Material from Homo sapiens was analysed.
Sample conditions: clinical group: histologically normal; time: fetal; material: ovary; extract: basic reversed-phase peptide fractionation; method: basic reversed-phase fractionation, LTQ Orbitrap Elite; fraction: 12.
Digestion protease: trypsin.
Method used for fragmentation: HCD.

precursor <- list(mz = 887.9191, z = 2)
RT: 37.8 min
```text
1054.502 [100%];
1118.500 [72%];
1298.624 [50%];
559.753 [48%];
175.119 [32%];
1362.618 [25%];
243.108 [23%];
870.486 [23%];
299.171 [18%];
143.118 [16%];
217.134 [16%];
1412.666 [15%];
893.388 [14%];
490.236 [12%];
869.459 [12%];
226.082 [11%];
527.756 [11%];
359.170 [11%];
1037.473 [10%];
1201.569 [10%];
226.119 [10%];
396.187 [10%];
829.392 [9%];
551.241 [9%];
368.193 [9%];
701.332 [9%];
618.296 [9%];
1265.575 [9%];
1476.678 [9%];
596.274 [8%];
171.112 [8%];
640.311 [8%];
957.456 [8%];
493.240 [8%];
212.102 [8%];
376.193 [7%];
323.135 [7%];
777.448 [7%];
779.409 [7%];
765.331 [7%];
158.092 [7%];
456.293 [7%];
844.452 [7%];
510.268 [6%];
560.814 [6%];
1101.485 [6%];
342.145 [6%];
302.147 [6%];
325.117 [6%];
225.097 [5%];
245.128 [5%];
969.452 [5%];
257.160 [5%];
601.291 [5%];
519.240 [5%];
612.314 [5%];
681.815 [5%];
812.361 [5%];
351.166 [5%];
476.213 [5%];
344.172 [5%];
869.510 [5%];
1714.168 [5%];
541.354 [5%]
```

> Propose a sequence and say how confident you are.
#1 GLQNPFPQQM(ox)QNNSR (prob. 99%)

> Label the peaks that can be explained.
175.119 y1, 376.193 y3, 490.236 y4, 618.296 y5, 765.331 y6, 893.388 y7, 1118.500 y9, 559.753 y9++, 1265.575 y10, 1362.618 y11, 681.815 y11++, 1476.678 y12, 171.112 b2, 299.171 b3, 510.268 b5, 158.092 y1-NH3, 245.128 y2-NH3, 359.170 y3-NH3, 701.332 y6-CH4SO, 829.392 y7-CH4SO, 957.456 y8-CH4SO, 1054.502 y9-CH4SO, 527.756 y9-CH4SO++, 551.241 y9-NH3++, 1201.569 y10-CH4SO, 1298.624 y11-CH4SO, 1412.666 y12-CH4SO, 396.187 b4-NH3, 493.240 b5-NH3, 640.311 b6-NH3, 143.118 a2, 212.102 internal NP, 226.119 internal PQ, 243.108 internal QN